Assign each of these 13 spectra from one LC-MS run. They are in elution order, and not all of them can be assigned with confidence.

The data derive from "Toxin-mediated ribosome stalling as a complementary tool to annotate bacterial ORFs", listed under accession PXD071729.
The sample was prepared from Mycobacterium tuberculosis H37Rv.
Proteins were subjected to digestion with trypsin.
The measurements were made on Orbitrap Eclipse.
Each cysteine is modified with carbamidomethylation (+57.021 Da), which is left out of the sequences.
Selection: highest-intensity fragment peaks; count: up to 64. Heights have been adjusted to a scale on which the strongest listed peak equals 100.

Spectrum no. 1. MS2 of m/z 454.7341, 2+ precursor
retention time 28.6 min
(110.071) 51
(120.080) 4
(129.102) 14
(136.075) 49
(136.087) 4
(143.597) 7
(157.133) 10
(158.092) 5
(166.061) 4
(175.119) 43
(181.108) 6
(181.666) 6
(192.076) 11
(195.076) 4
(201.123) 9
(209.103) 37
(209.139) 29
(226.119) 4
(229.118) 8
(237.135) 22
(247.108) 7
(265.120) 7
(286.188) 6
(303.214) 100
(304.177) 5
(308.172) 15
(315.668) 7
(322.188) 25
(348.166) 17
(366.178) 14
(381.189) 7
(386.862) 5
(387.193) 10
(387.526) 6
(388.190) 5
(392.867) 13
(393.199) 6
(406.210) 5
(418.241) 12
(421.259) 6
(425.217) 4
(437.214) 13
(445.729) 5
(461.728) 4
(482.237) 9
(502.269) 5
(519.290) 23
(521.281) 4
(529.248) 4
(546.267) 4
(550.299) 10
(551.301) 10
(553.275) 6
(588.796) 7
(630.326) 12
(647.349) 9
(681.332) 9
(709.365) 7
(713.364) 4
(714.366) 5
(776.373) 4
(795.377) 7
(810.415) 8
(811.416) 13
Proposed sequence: LNAQGYSR [0.98]
Peak assignments: 175.12 = y1 | 425.22 = y3 | 482.24 = y4 | 681.33 = y6 | 795.38 = y7 | 158.09 = y1-NH3 | 445.73 = precursor-H2O++ | 136.08 = imm(Y)

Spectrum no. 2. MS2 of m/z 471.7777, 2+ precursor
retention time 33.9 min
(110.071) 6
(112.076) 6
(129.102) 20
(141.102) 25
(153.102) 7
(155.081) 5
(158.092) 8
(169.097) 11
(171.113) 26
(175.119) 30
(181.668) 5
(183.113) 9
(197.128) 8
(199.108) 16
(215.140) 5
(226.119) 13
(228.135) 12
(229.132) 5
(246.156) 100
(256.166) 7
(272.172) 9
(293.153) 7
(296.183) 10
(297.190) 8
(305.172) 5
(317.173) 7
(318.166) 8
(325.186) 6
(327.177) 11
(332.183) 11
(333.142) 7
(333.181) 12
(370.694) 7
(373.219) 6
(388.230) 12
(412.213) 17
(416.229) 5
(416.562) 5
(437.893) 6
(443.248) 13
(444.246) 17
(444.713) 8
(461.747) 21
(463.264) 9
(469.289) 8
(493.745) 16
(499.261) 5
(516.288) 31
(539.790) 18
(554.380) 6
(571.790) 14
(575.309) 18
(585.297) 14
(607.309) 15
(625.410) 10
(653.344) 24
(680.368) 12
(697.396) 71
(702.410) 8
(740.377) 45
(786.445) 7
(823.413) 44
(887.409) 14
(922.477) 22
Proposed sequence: RGAAIIDAR [0.99]
Peak assignments: 175.12 = y1 | 246.16 = y2 | 786.45 = y8 | 469.29 = b5 | 697.40 = b7 | 158.09 = y1-NH3 | 229.13 = y2-NH3 | 680.37 = b7-NH3 | 463.26 = precursor-NH3++ | 256.17 = int. AAI
Likely interfering peptide: TPAGVVM(ox)SHQNVR/3 at m/z 471.24, with 199.11 = b2 | 388.23 = y3 | 516.29 = y4 | 653.34 = y5 | 740.38 = y6

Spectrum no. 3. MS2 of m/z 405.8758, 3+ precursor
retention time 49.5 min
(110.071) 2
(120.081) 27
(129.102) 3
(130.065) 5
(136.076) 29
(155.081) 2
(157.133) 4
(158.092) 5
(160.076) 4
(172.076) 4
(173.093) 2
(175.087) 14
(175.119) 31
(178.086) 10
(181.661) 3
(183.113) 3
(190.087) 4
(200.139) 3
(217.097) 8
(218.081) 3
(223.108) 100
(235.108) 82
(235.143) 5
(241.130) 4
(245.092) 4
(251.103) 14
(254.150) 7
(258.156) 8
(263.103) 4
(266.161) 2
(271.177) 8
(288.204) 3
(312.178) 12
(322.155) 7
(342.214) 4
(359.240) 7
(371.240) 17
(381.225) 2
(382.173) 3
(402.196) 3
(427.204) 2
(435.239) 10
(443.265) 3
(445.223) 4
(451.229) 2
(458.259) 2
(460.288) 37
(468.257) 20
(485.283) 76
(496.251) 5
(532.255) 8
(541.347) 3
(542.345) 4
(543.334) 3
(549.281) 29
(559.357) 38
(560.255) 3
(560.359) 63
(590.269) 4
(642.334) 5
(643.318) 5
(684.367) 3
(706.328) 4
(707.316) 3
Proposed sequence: QAAELLYDHR [0.90]
Peak assignments: 175.12 = y1 | 312.18 = y2 | 427.20 = y3 | 590.27 = y4 | 158.09 = y1-NH3 | 382.17 = b4-H2O | 110.07 = imm(H) | 136.08 = imm(Y)

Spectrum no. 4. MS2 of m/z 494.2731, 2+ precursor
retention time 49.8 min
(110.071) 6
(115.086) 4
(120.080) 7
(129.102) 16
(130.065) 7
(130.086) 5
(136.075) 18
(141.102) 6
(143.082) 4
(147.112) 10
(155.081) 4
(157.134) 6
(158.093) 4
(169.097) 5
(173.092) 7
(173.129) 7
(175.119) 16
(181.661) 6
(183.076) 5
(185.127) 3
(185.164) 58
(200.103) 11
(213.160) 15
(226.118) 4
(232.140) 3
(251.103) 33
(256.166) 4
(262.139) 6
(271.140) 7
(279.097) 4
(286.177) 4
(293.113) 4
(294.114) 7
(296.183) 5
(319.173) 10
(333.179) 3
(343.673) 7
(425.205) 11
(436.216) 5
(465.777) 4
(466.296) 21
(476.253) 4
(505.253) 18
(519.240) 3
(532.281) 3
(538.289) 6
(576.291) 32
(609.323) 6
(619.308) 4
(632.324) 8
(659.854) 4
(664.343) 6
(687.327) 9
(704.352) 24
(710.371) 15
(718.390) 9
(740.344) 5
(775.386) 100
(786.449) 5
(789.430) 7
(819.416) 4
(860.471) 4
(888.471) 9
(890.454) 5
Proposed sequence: VIAQAWSGR [0.99]
Peak assignments: 175.12 = y1 | 232.14 = y2 | 319.17 = y3 | 505.25 = y4 | 576.29 = y5 | 704.35 = y6 | 775.39 = y7 | 888.47 = y8 | 213.16 = b2 | 158.09 = y1-NH3 | 687.33 = y6-NH3 | 343.67 = y6-H2O++ | 185.16 = a2 | 157.13 = int. IA-CO | 185.13 = int. IA | 200.10 = int. AQ | 271.14 = int. AQA

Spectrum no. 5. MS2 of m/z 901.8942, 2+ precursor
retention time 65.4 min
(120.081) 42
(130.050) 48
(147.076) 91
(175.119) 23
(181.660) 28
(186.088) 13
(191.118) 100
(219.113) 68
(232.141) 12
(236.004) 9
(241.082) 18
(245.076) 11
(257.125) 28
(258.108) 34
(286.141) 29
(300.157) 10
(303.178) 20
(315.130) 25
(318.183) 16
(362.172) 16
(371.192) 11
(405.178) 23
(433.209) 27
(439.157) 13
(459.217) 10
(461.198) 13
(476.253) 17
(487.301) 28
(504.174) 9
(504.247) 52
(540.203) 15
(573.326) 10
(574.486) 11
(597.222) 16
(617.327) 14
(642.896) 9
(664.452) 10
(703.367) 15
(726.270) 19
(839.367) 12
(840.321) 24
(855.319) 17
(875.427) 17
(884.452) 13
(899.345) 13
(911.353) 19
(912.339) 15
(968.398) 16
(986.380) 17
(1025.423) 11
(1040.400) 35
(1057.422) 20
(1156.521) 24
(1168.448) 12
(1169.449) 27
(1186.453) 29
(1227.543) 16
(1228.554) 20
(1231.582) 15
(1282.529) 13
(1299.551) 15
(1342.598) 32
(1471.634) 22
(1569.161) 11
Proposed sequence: AFVDAIEASHDADEGQQ [0.99]
Peak assignments: 147.08 = y1 | 461.20 = y4 | 899.35 = y8 | 986.38 = y9 | 1057.42 = y10 | 1186.45 = y11 | 1299.55 = y12 | 219.11 = b2 | 318.18 = b3 | 433.21 = b4 | 504.25 = b5 | 617.33 = b6 | 1156.52 = b11 | 1227.54 = b12 | 1342.60 = b13 | 1471.63 = b14 | 130.05 = y1-NH3 | 257.13 = y2-H2O | 258.11 = y2-NH3 | 315.13 = y3-NH3 | 1040.40 = y10-NH3 | 1168.45 = y11-H2O | 1169.45 = y11-NH3 | 1282.53 = y12-NH3 | 191.12 = a2 | 476.25 = a5 | 186.09 = int. GQ | 245.08 = int. DE | 286.14 = int. VDA | 300.16 = int. DAI | 362.17 = int. FVD | 439.16 = int. HDAD | 120.08 = imm(F) | 1228.55 = b12 13C

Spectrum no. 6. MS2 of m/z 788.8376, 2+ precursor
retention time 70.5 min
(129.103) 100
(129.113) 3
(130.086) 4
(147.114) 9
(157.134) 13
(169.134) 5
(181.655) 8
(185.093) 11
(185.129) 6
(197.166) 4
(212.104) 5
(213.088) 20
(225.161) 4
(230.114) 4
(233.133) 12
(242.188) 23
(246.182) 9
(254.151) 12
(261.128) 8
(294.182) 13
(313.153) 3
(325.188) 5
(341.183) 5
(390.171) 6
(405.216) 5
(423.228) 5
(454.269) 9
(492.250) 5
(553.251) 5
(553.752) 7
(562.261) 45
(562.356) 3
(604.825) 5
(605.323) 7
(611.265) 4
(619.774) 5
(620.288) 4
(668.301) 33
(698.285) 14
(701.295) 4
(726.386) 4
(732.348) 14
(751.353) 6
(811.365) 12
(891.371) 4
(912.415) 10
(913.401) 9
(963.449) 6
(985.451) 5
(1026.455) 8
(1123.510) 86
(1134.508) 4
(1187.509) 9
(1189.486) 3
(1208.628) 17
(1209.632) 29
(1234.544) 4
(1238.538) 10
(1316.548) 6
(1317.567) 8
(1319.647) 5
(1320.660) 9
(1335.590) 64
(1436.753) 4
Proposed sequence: M(ox)LESDAYCVDVMK [0.90]
Peak assignments: 147.11 = y1 | 492.25 = y4 | 751.35 = y6 | 985.45 = y8 | 1187.51 = y10 | 1316.55 = y11 | 261.13 = b2 | 390.17 = b3 | 129.10 = y1-H2O | 130.09 = y1-NH3 | 233.13 = a2

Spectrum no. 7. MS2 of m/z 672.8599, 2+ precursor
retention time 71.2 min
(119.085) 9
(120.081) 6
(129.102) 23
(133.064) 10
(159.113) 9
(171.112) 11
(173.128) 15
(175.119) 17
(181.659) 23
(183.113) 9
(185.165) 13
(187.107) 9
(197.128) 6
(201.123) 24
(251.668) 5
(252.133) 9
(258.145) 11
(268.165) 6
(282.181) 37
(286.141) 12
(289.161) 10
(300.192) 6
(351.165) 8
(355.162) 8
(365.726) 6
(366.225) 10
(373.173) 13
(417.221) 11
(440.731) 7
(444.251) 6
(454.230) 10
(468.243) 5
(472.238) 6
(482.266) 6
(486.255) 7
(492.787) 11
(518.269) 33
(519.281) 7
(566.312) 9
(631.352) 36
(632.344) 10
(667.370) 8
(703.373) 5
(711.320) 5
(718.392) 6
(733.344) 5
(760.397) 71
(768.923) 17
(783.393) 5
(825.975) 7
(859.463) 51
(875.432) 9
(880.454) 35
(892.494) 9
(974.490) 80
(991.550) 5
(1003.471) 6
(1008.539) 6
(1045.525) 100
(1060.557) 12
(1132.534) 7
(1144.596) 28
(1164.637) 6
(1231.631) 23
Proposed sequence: ISVADVELTQGGR [0.99]
Peak assignments: 175.12 = y1 | 289.16 = y3 | 417.22 = y4 | 518.27 = y5 | 631.35 = y6 | 760.40 = y7 | 859.46 = y8 | 974.49 = y9 | 1045.53 = y10 | 1144.60 = y11 | 1231.63 = y12 | 201.12 = b2 | 300.19 = b3 | 486.26 = b5 | 183.11 = b2-H2O | 282.18 = b3-H2O | 468.24 = b5-H2O | 173.13 = a2 | 159.11 = int. SV-CO | 171.11 = int. VA | 187.11 = int. SV | 258.15 = int. SVA | 286.14 = int. VAD | 373.17 = int. SVAD | 472.24 = int. ELTQ

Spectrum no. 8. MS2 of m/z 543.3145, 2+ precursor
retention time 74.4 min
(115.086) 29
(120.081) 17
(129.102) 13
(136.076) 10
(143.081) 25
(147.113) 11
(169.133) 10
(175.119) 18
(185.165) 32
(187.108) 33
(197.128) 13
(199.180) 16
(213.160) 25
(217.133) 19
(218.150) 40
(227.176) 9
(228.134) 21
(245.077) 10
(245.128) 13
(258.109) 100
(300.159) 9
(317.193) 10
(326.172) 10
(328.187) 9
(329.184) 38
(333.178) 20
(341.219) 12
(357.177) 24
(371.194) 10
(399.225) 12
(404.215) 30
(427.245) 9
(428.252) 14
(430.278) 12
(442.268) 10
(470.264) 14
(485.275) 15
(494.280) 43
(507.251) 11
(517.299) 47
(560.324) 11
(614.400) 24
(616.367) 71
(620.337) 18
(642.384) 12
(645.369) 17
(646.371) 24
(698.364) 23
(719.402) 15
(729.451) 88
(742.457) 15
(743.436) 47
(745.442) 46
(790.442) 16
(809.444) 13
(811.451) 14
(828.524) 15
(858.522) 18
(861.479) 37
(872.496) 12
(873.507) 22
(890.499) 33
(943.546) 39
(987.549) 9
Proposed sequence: AADVLVLADAK [0.99]
Peak assignments: 147.11 = y1 | 218.15 = y2 | 333.18 = y3 | 404.22 = y4 | 517.30 = y5 | 616.37 = y6 | 729.45 = y7 | 828.52 = y8 | 943.55 = y9 | 143.08 = b2 | 258.11 = b3 | 357.18 = b4 | 470.26 = b5 | 129.10 = y1-H2O | 115.09 = a2 | 329.18 = a4 | 442.27 = a5 | 300.16 = int. LAD | 328.19 = int. DVL | 371.19 = int. LADA | 399.23 = int. ADVL
Likely interfering peptide: EDVQALLAAR/2 at m/z 543.30, with 175.12 = y1 | 245.08 = b2 | 317.19 = y3 | 430.28 = y4 | 614.40 = y6 | 742.46 = y7

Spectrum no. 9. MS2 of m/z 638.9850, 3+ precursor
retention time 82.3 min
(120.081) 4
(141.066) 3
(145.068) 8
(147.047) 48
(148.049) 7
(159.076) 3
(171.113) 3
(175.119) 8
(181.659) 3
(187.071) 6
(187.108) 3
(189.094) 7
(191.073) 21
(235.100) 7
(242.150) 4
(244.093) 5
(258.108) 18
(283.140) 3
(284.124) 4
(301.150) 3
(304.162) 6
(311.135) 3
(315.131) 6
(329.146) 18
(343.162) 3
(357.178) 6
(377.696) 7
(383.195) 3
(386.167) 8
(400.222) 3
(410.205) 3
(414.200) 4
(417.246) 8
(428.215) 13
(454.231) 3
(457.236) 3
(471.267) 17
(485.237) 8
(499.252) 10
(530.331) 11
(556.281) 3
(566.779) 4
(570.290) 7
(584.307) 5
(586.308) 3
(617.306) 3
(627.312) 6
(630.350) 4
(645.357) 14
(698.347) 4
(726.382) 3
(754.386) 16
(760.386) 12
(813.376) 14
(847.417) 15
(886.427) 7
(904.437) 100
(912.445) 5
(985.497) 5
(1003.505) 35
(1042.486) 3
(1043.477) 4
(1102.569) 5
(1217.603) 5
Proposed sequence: ADAAVAAGADVVGSDDLIER [0.99]
Peak assignments: 175.12 = y1 | 304.16 = y2 | 417.25 = y3 | 530.33 = y4 | 645.36 = y5 | 760.39 = y6 | 847.42 = y7 | 904.44 = y8 | 1003.51 = y9 | 1102.57 = y10 | 1217.60 = y11 | 187.07 = b2 | 258.11 = b3 | 329.15 = b4 | 428.22 = b5 | 499.25 = b6 | 570.29 = b7 | 627.31 = b8 | 698.35 = b9 | 813.38 = b10 | 912.45 = b11 | 400.22 = y3-NH3 | 886.43 = y8-H2O | 985.50 = y9-H2O | 311.14 = b4-H2O | 410.21 = b5-H2O | 159.08 = a2 | 301.15 = a4 | 171.11 = int. AV | 242.15 = int. AAV | 244.09 = int. GAD | 315.13 = int. AGAD | 343.16 = int. GADV | 357.18 = int. DAAV

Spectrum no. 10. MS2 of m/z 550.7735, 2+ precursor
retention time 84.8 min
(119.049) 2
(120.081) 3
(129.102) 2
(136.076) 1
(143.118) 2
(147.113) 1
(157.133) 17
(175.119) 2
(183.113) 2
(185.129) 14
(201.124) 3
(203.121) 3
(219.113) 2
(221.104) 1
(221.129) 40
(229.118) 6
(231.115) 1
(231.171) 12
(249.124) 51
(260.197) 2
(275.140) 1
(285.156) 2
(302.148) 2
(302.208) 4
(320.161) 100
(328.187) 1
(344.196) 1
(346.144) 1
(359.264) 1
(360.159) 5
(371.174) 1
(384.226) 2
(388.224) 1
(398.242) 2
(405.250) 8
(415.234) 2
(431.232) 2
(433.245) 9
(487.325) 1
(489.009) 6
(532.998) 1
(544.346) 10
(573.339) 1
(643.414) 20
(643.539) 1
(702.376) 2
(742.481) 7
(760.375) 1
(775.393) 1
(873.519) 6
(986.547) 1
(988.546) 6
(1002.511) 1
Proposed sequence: (pyro)-QMGVELVEGR [0.90]
Peak assignments: 175.12 = y1 | 573.34 = y5 | 702.38 = y6
Likely interfering peptide: LDMVVGGAVLK/2 at m/z 551.32, with 147.11 = y1 | 229.12 = b2 | 260.20 = y2 | 359.26 = y3 | 360.16 = b3 | 487.33 = y5 | 544.35 = y6 | 643.41 = y7 | 742.48 = y8 | 873.52 = y9 | 988.55 = y10

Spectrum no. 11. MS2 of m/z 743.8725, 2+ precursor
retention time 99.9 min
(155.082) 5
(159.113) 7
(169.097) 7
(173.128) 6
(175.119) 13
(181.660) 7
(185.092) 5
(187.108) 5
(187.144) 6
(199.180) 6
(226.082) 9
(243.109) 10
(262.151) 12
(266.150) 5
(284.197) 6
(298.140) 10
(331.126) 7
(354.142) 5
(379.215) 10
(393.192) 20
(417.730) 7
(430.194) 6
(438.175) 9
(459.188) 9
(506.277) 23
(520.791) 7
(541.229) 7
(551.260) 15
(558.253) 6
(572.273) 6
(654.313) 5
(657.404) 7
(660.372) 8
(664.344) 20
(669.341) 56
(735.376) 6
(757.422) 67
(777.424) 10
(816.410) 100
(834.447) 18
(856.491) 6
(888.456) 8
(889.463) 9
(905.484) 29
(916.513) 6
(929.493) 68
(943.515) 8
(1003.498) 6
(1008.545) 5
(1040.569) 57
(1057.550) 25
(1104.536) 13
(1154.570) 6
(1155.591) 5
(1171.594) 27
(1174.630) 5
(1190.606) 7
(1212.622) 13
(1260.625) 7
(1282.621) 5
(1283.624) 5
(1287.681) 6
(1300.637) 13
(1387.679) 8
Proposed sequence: VSENQLFYLMSR [0.99]
Peak assignments: 175.12 = y1 | 262.15 = y2 | 393.19 = y3 | 506.28 = y4 | 669.34 = y5 | 816.41 = y6 | 929.49 = y7 | 1057.55 = y8 | 1171.59 = y9 | 1300.64 = y10 | 1387.68 = y11 | 187.11 = b2 | 430.19 = b4 | 558.25 = b5 | 1154.57 = y9-NH3 | 1282.62 = y10-H2O | 169.10 = b2-H2O | 298.14 = b3-H2O | 541.23 = b5-NH3 | 654.31 = b6-NH3 | 159.11 = a2 | 243.11 = int. NQ | 331.13 = int. SEN | 1283.62 = y10-H2O 13C
Likely interfering peptide: NHDAILLGAIGDPSVPSGVLER/3 at m/z 744.07, with 438.18 = b4 | 551.26 = b5 | 660.37 = y6 | 664.34 = b6 | 757.42 = y7 | 777.42 = b7 | 834.45 = b8 | 856.49 = y8 | 905.48 = b9 | 943.52 = y9 | 1040.57 = y10 | 1212.62 = y12

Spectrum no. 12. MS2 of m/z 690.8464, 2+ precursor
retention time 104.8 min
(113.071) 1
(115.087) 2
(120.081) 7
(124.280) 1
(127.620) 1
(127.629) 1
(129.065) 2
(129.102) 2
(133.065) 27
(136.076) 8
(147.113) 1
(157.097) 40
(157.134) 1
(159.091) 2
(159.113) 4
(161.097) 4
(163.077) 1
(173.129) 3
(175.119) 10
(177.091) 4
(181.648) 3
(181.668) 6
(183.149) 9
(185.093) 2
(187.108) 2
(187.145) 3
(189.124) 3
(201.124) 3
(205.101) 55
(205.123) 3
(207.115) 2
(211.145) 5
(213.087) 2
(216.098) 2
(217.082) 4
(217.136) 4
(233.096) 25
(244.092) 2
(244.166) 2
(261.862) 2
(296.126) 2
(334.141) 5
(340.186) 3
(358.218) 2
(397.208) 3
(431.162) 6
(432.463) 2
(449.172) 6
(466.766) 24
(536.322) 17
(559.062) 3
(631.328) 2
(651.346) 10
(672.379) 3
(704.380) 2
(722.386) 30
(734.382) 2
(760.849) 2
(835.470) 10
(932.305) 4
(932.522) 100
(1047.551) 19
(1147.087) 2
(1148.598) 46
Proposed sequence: TMTDPIADFLTR [0.99]
Peak assignments: 175.12 = y1 | 536.32 = y4 | 651.35 = y5 | 722.39 = y6 | 835.47 = y7 | 932.52 = y8 | 466.77 = y8++ | 1047.55 = y9 | 1148.60 = y10 | 233.10 = b2 | 334.14 = b3 | 449.17 = b4 | 704.38 = y6-H2O | 431.16 = b4-H2O | 205.10 = a2 | 183.15 = int. PI-CO | 185.09 = int. DP-CO | 211.15 = int. PI | 213.09 = int. DP | 217.08 = int. TD | 397.21 = int. DPIA | 120.08 = imm(F)

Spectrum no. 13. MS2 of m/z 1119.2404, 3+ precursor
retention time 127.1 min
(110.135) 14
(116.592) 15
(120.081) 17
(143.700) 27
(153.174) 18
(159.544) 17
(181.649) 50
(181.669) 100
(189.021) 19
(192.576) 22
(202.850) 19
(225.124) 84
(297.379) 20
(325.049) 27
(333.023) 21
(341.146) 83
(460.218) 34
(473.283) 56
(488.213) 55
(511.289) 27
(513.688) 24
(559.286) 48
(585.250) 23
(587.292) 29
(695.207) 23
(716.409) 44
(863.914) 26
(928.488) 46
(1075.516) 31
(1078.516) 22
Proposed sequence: (ac)-TVVPENFVPGLDGVVAFTTEIAEPDKDGGALR [0.60]
Peak assignments: 473.28 = y5 | 716.41 = y7 | 928.49 = b8 | 225.12 = b2-H2O | 341.15 = int. PEN | 488.21 = int. PENF | 120.08 = imm(F)